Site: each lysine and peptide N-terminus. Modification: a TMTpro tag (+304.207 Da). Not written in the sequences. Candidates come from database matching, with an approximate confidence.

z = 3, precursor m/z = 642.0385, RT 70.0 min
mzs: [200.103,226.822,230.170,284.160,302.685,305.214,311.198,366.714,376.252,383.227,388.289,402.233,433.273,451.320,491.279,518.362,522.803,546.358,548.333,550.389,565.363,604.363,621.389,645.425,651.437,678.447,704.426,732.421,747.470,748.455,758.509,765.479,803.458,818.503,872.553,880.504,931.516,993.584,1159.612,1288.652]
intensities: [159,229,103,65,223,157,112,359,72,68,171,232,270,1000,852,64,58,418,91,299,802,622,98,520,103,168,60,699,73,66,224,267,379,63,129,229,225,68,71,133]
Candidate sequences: {"ADLQAQLDSLNK": "99%"}
PTMs: only the fixed ones | Molecular formula: C71[13C]14H144N18[15N]4O27 | Intensity explained: 60% | Neutral mass: 1923.094 Da | Residues whose order the peaks leave open: none
Peak assignments:
451.320 → y1
565.363 → y2
678.447 → y3
765.479 → y4
880.504 → y5
993.584 → y6
376.252 → b1
491.279 → b2
604.363 → b3
732.421 → b4
803.458 → b5
931.516 → b6
548.333 → y2-17
747.470 → y4-18
748.455 → y4-17
704.426 → a4
200.103 → int(QA)
305.214 → cleaved tag

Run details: Peptides were generated by digestion with trypsin. MS used: Orbitrap Fusion Lumos.